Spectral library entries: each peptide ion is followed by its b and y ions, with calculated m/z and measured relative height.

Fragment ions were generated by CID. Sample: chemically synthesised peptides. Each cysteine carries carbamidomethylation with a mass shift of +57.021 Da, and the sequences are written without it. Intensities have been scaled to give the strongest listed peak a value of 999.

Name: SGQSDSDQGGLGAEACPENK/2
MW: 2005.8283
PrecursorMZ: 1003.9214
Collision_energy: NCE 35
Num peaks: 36
360.151 30 b4+
475.178 70 b5+
487.251 999 y4+
544.756 20 y10++
562.210 40 b6+
573.266 20 y11++
601.777 10 y12++
647.282 470 y5+
677.237 190 b7+
718.319 460 y6+
766.836 10 y15++
805.296 150 b8+
847.361 470 y7+
862.317 80 b9+
867.865 50 y17++
918.399 170 y8+
919.339 230 b10+
931.895 40 y18++
960.405 120 y19++
975.420 749 y9+
1032.423 230 b11+
1088.504 130 y10+
1089.444 220 b12+
1145.526 220 y11+
1160.481 150 b13+
1202.547 310 y12+
1289.524 180 b14+
1330.606 150 y13+
1360.561 190 b15+
1445.633 60 y14+
1520.592 360 b16+
1532.665 70 y15+
1647.692 20 y16+
1734.724 20 y17+
1746.687 30 b18+
1862.782 80 y18+

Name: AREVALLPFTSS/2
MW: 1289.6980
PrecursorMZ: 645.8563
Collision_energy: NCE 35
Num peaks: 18
228.146 10 b2+
294.130 10 y3+
425.761 10 b8++
441.198 10 y4+
456.257 30 b4+
499.295 10 b9++
527.294 90 b5+
538.251 779 y5+
549.819 140 b10++
593.335 150 b11++
640.378 70 b6+
651.335 70 y6+
753.462 999 b7+
764.419 30 y7+
835.456 30 y8+
997.583 70 b9+
1063.567 40 y10+
1098.631 50 b10+

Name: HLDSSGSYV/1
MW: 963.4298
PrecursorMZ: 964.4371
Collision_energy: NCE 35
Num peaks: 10
366.177 120 b3+
453.209 90 b4+
512.235 40 y5+
540.241 70 b5+
597.263 180 b6+
599.267 30 y6+
684.295 360 b7+
714.294 80 y7+
827.378 70 y8+
847.358 999 b8+

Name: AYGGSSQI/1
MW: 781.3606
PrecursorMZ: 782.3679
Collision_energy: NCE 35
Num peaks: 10
260.160 50 y2+
347.193 90 y3+
349.151 20 b4+
434.225 60 y4+
436.183 110 b5+
491.246 80 y5+
523.215 160 b6+
548.267 749 y6+
651.273 999 b7+
711.331 60 y7+

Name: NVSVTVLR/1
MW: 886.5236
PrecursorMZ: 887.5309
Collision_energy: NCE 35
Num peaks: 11
288.203 446 y2+
301.151 89 b3+
387.271 678 y3+
400.219 125 b4+
488.319 589 y4+
501.267 589 b5+
587.388 642 y5+
600.335 999 b6+
674.420 856 y6+
713.419 714 b7+
773.488 339 y7+

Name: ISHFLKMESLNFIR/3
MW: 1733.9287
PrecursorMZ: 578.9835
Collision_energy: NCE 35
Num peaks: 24
288.203 38 y2+
338.182 115 b3+
429.239 38 b7++
435.271 154 y3+
485.251 154 b4+
493.760 192 b8++
505.260 77 y8++
537.276 115 b9++
549.314 461 y4+
569.308 269 y9++
593.818 154 b10++
598.335 115 b5+
625.850 307 y10++
650.840 77 b11++
662.398 154 y5+
699.384 999 y11++
724.374 115 b12++
726.430 77 b6+
749.430 384 y6+
767.914 576 y12++
780.916 38 b13++
811.430 307 y13++
878.473 115 y7+
1009.514 77 y8+

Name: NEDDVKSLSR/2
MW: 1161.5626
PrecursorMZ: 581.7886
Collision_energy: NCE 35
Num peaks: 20
175.119 10 y1+
244.093 90 b2+
262.151 50 y2+
345.219 50 y6++
359.120 40 b3+
375.235 60 y3+
402.732 60 y7++
451.217 20 b8++
460.246 350 y8++
462.267 400 y4+
474.147 150 b4+
524.767 150 y9++
573.215 999 b5+
590.362 300 y5+
689.430 210 y6+
788.342 20 b7+
804.457 170 y7+
901.426 40 b8+
919.484 300 y8+
988.458 20 b9+

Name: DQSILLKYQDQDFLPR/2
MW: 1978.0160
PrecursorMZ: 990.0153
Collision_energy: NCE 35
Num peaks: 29
331.125 20 b3+
385.256 50 y3+
444.209 30 b4+
532.324 360 y4+
557.293 80 b5+
647.351 70 y5+
655.330 50 y10++
670.377 110 b6+
711.872 50 y11++
768.414 110 y12++
775.410 829 y6+
798.472 20 b7+
824.956 80 y13++
868.473 130 y14++
890.437 180 y7+
932.502 529 y15++
961.535 170 b8+
1018.495 250 y8+
1089.594 100 b9+
1181.559 999 y9+
1204.621 559 b10+
1309.654 559 y10+
1332.679 30 b11+
1422.738 270 y11+
1447.706 200 b12+
1535.822 150 y12+
1594.775 40 b13+
1648.906 10 y13+
1707.859 70 b14+